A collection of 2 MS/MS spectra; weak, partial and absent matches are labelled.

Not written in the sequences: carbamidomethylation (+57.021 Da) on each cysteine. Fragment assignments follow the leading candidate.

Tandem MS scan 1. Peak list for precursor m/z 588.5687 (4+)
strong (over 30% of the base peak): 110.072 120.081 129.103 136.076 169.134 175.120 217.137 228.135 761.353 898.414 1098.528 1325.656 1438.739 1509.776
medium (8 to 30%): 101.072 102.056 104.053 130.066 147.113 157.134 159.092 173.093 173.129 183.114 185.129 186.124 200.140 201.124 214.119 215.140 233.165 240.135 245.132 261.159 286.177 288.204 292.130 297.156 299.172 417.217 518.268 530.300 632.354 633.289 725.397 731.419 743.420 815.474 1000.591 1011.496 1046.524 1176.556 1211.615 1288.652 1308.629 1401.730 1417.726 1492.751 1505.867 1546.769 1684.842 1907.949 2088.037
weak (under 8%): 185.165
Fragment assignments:
| m/z | ion |
|---|---|
| 175.120 | y1 |
| 518.268 | y4 |
| 633.289 | y5 |
| 761.353 | y6 |
| 898.414 | y7 |
| 1011.496 | y8 |
| 1098.528 | y9 |
| 1211.615 | y10 |
| 1325.656 | y11 |
| 1438.739 | y12 |
| 1509.776 | y13 |
| 245.132 | b2 |
| 417.217 | b4 |
| 530.300 | b5 |
| 1308.629 | y11-NH3 |
| 1492.751 | y13-NH3 |
| 725.397 | b7-H2O |
| 217.137 | a2 |
| 157.134 | int. AL-CO |
| 173.093 | int. TA |
| 173.129 | int. LS-CO |
| 183.114 | int. LS-H2O |
| 185.129 | int. AL |
| 186.124 | int. VN-CO |
| 200.140 | int. LN-CO |
| 201.124 | int. LS |
| 214.119 | int. VN |
| 228.135 | int. LN |
| 286.177 | int. TAL |
| 299.172 | int. ALN |
| 101.072 | imm Q |
| 104.053 | imm M |
| 110.072 | imm H |
Interpretation: LMTALVNVALNLSIHQDNTQR
ID confidence: confident, 99%
Next best: none in contention
Molecular formula: C100H171N31O32S | Monoisotopic mass: 2350.2427 Da | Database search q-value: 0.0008 | Organism: Homo sapiens

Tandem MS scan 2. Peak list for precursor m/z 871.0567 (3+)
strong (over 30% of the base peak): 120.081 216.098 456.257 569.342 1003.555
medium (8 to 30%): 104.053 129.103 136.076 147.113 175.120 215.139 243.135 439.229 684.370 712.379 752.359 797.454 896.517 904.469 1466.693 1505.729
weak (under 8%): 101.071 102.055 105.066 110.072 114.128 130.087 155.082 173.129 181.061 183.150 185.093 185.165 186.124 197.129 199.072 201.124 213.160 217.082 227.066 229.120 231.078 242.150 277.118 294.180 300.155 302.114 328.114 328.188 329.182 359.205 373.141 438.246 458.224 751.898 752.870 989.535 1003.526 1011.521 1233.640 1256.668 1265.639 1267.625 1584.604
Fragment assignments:
| m/z | ion |
|---|---|
| 175.120 | y1 |
| 359.205 | y3 |
| 456.257 | y4 |
| 569.342 | y5 |
| 684.370 | y6 |
| 797.454 | y7 |
| 896.517 | y8 |
| 216.098 | b2 |
| 329.182 | b3 |
| 458.224 | b4 |
| 1584.604 | b13 |
| 438.246 | y4-H2O |
| 439.229 | y4-NH3 |
| 199.072 | b2-NH3 |
| 185.093 | int. PS |
| 185.165 | int. VI-CO |
| 201.124 | int. ID-CO |
| 213.160 | int. VI |
| 215.139 | int. LE-CO |
| 217.082 | int. DT |
| 229.120 | int. ID |
| 242.150 | int. QL |
| 243.135 | int. LE |
| 277.118 | int. EF |
| 328.188 | int. VID |
| 101.071 | imm Q |
| 102.055 | imm E |
| 104.053 | imm M |
| 120.081 | imm F |
Interpretation: SQLEDM(+15.99)NEEFEDTMVIDLPPSR
ID confidence: leaning, 65%
Next best: SQLEDMNEEFEDTM(+15.99)VIDLPPSR (doubtful, 35%)
Organism: Homo sapiens

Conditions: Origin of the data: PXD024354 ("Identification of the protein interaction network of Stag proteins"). The sample was taken from Homo sapiens. The protease here was trypsin. The instrument used was Q Exactive. Fragment peaks have been charge-reduced to 1+ wherever their charge could be determined.